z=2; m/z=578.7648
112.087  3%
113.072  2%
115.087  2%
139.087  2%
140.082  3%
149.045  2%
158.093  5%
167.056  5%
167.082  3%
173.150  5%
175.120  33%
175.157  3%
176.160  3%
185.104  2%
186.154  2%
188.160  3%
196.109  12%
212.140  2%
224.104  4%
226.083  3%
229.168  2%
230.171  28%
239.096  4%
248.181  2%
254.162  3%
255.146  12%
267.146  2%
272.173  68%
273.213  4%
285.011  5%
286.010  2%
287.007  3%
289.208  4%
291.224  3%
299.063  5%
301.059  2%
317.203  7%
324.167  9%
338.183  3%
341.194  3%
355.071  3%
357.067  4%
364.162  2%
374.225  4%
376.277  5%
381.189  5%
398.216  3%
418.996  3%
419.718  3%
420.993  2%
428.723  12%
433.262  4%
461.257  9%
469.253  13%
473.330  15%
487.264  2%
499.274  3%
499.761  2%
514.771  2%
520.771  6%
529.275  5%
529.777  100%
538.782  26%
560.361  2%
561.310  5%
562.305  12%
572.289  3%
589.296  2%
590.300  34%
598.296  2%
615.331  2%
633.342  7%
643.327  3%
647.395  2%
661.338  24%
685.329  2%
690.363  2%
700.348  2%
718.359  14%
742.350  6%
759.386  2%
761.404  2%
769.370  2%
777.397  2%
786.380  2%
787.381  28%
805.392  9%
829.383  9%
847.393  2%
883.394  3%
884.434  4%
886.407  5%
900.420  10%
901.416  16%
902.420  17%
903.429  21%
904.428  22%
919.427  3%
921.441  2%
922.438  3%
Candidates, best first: {"(+229.16)-SGSEAGS(+79.97)PR": 0.99}
Modified residues: a TMT 6/10/11-plex tag on the N-terminus and phosphorylation on S7
Calculated monoisotopic mass: 1155.5124 Da
Share of listed intensity explained: 56%
Bonds covered: 8 of 8
Organism: Mus musculus
Observed mass: 1155.515 Da
Residues the ladder does not order: none
Peak identities: {"112.087": "imm. R-17", "158.093": "y1-17", "175.120": "y1", "230.171": "cleaved tag", "254.162": "y2-18", "255.146": "y2-17", "272.173": "y2", "289.208": "a1", "317.203": "b1", "341.194": "y3-98", "374.225": "b2", "398.216": "y4-98", "433.262": "a3", "461.257": "b3", "469.253": "y5-98", "529.777": "prec-98(2+)", "562.305": "a4", "572.289": "b4-18", "590.300": "b4", "598.296": "y6-98", "633.342": "a5", "643.327": "b5-18", "661.338": "b5", "685.329": "y7-98", "690.363": "a6", "700.348": "b6-18", "718.359": "b6", "742.350": "y8-98", "787.381": "b7-98", "884.434": "b8-98"}

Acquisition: Species: Mus musculus. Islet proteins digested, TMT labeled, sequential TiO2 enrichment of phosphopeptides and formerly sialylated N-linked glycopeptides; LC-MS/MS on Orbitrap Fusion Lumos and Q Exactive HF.